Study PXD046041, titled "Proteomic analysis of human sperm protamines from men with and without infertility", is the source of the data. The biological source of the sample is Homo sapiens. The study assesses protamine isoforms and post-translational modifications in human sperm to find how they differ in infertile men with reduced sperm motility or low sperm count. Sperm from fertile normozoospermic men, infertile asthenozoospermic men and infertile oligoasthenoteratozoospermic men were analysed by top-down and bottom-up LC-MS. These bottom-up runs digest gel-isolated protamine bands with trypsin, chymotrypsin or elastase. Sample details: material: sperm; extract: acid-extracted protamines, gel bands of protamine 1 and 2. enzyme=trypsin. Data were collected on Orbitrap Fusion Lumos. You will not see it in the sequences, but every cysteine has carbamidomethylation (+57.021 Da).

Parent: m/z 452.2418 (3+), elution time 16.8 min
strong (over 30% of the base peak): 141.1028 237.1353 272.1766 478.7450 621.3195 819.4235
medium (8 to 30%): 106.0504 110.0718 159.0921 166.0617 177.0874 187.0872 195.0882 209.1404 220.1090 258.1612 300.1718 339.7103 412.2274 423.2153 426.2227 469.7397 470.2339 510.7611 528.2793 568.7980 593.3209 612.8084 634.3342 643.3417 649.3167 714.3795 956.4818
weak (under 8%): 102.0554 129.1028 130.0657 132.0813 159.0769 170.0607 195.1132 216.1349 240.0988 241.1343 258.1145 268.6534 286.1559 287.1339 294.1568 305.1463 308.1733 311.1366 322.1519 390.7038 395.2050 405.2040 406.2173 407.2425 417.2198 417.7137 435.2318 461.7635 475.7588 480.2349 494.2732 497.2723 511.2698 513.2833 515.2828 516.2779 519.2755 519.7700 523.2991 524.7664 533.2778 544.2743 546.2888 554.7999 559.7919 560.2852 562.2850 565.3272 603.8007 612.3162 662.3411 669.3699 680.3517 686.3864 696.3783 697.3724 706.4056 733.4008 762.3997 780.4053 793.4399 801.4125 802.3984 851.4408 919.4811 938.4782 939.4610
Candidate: LWVHGLSKEQAS [99%]
PTMs: none; Error: -0.4 ppm; Share of listed intensity explained: 64%; Backbone bonds with an ion: 10 of 11; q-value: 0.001; Taxon: Homo sapiens
Assignments:
| m/z | ion |
|---|---|
| 102.0554 | immonium E |
| 106.0504 | y1 |
| 110.0718 | immonium H |
| 159.0769 | y2-H2O |
| 159.0921 | immonium W |
| 177.0874 | y2 |
| 195.0882 | int HG |
| 209.1404 | int VH-CO |
| 216.1349 | int SK |
| 237.1353 | int VH |
| 258.1612 | int WV-CO |
| 268.6534 | b4^2+ |
| 272.1766 | a2 |
| 286.1559 | int WV |
| 287.1339 | y3-H2O |
| 294.1568 | int VHG |
| 300.1718 | b2 |
| 305.1463 | y3 |
| 308.1733 | int HGL |
| 395.2050 | int HGLS |
| 407.2425 | int VHGL |
| 423.2153 | int WVH |
| 469.7397 | y9-H2O^2+ |
| 470.2339 | y9-NH3^2+ |
| 478.7450 | y9^2+ |
| 480.2349 | int WVHG |
| 519.2755 | y10-H2O^2+ |
| 519.7700 | y10-NH3^2+ |
| 528.2793 | y10^2+ |
| 544.2743 | y5-H2O |
| 562.2850 | y5 |
| 565.3272 | a5 |
| 593.3209 | b5 |
| 612.3162 | y11-H2O^2+ |
| 612.8084 | y11-NH3^2+ |
| 621.3195 | y11^2+ |
| 649.3167 | y6 |
| 706.4056 | b6 |
| 762.3997 | y7 |
| 793.4399 | b7 |
| 801.4125 | y8-H2O |
| 802.3984 | y8-NH3 |
| 819.4235 | y8 |
| 938.4782 | y9-H2O |
| 939.4610 | y9-NH3 |
| 956.4818 | y9 |